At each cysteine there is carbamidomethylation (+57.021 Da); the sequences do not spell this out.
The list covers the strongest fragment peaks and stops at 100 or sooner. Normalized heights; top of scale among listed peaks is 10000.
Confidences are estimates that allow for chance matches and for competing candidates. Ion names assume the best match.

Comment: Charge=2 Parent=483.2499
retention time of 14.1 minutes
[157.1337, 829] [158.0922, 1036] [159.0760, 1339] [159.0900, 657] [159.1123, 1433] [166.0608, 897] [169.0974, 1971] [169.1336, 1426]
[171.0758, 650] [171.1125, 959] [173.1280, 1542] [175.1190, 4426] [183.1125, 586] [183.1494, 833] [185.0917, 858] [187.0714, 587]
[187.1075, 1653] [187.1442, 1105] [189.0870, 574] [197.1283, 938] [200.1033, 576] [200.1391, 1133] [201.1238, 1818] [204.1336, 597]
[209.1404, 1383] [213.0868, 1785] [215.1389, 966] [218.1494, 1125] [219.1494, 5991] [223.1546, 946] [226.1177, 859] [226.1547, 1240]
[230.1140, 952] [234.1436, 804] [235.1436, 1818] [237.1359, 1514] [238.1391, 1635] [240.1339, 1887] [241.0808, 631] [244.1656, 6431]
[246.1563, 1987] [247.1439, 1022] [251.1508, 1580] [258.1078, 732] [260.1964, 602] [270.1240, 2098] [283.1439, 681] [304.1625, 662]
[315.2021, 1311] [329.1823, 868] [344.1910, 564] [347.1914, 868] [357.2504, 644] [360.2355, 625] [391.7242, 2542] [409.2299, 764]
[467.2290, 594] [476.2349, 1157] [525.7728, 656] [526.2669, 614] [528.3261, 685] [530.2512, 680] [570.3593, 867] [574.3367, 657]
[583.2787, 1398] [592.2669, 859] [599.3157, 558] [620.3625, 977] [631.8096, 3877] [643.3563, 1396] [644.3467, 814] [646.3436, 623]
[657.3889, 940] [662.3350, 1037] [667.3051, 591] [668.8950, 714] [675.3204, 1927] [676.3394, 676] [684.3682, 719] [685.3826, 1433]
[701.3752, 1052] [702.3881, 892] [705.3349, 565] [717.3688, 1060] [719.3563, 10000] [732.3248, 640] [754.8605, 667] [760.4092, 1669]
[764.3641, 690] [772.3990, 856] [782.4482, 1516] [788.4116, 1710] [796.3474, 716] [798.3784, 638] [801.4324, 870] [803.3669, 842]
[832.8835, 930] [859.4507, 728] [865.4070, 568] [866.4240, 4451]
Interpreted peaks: 200.1391 y2-H2O, 201.1238 y2-NH3, 218.1494 y2, 219.1494 a2, 247.1439 b2, 304.1625 b3, 329.1823 y3-H2O, 347.1914 y3, 476.2349 y4, 662.3350 y6, 719.3563 y7, 866.4240 y8
Hits:
1. VFGSVEEAK 99%
Mods: none
Molecular formula: C43H68N10O15
Error: -1.4 ppm
Intensity explained: 23%

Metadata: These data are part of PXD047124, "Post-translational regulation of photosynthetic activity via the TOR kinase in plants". Sample origin: Nicotiana benthamiana. The sample: material: leaf; treatment: vehicle (DMSO). The peptides result from digestion with trypsin. Fragmentation by HCD; spectra measured on Q Exactive.